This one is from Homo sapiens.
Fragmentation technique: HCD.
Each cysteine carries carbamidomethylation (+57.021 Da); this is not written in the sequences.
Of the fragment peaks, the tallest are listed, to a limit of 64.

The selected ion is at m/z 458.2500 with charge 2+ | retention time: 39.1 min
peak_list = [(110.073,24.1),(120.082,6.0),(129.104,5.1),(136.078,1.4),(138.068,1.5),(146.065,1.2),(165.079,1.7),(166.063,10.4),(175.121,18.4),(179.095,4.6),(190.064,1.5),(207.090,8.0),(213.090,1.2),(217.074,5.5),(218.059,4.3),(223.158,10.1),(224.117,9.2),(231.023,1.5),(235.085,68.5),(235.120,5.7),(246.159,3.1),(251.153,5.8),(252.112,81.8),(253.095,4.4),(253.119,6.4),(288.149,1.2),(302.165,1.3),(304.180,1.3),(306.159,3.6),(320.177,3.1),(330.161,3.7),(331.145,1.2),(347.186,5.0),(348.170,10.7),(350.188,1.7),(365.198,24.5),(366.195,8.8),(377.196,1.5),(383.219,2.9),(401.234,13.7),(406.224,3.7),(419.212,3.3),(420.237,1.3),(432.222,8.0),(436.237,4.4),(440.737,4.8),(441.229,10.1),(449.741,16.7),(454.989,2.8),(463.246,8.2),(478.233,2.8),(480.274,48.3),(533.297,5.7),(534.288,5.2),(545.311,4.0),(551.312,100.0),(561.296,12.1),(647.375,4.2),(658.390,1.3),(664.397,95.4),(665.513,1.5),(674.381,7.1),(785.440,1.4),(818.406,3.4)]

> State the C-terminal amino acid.
R (arginine).

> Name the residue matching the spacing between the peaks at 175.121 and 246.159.
Gap: 71.038 | Match: alanine (A) | Residue mass: 71.037

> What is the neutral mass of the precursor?
A neutral mass of 914.485 Da follows from (m/z − 1.00728) × 2.

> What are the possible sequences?
NHIAPHAR, probability 0.99

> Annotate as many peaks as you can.
mz,ion
110.07,immonium H
175.12,y1
223.16,int. HI-CO
224.12,a2
235.09,b2-NH3
235.12,int. PH
246.16,y2
251.15,int. HI
252.11,b2
306.16,int. APH
347.19,b3-H2O
348.17,b3-NH3
365.20,b3
366.20,y3-NH3
377.20,int. APHA
383.22,y3
401.23,y7^2+
419.21,b4-NH3
436.24,b4
449.74,parent-NH3^2+
463.25,y4-NH3
480.27,y4
534.29,y5-NH3
551.31,y5
647.38,y6-NH3
664.40,y6

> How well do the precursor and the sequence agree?
m/z (calc) = 458.2490; error = +2.1 ppm.